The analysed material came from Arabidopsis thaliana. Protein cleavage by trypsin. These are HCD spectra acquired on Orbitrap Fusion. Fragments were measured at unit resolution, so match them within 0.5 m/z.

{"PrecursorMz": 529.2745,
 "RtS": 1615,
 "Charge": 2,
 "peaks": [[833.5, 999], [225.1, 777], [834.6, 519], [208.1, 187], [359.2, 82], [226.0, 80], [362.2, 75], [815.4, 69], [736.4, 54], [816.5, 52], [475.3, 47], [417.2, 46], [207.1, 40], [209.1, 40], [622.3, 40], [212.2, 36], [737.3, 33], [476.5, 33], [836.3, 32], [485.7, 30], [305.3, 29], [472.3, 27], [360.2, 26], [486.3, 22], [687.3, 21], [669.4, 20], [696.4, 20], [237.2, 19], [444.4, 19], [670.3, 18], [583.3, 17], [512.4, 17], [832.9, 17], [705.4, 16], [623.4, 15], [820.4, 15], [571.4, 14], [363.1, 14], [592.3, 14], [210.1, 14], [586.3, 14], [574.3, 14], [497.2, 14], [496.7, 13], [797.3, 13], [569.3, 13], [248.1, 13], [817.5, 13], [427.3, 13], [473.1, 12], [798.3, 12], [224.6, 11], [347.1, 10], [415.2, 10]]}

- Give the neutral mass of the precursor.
  The calculation (m/z − 1.00728) × 2 returns 1056.534 Da.

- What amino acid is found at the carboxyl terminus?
  Lysine, symbol K.

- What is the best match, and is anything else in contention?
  {"SHPNFIGGTK": 0.99}

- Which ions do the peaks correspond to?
  b2-H2O (207.1), b2-NH3 (208.1), b2 (225.1), y3 (305.3), y4 (362.2), y4 13C (363.1), y8(2+) (417.2), y5 (475.3), y9(2+) (485.7), y6 (622.3), y6 13C (623.4), y8-H2O (815.4), y8 (833.5), y8 13C (834.6)

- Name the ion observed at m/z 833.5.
  The identity of the m/z 833.5 peak is y8: the last 8 residues (PNFIGGTK), charge 1+.

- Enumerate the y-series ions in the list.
  y3, y4, y5, y6, y8 and y9.

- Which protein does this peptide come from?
  Dynamin-related protein 3A (DRP3A, Q8S944), residues 525 to 534 (shared; other genes: 7).

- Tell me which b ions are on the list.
  b2.